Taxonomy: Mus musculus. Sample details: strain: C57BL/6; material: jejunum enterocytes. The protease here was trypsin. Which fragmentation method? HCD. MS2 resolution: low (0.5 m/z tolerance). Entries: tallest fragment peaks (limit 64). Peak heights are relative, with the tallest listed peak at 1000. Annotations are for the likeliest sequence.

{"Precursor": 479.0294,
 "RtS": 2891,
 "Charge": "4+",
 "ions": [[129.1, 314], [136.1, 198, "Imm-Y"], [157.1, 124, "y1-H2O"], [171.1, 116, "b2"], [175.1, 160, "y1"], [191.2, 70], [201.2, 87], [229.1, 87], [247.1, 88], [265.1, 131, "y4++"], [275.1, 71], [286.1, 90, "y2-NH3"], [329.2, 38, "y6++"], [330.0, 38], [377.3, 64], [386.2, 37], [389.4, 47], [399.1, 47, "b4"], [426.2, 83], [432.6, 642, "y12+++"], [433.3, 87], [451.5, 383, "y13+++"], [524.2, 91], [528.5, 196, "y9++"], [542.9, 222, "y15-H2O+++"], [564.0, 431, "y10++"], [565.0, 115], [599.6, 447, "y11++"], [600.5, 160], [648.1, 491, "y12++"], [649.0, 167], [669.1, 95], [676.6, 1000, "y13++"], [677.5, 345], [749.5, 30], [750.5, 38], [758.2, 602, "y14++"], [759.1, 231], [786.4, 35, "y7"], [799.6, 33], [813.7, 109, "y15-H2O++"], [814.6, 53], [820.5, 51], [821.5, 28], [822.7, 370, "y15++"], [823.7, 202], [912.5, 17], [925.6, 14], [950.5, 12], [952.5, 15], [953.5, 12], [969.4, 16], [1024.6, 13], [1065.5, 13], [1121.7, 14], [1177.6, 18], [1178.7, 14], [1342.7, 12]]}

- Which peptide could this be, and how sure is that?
  LGVEYGPAAIREAGLLKR
Estimated confidence: 0.99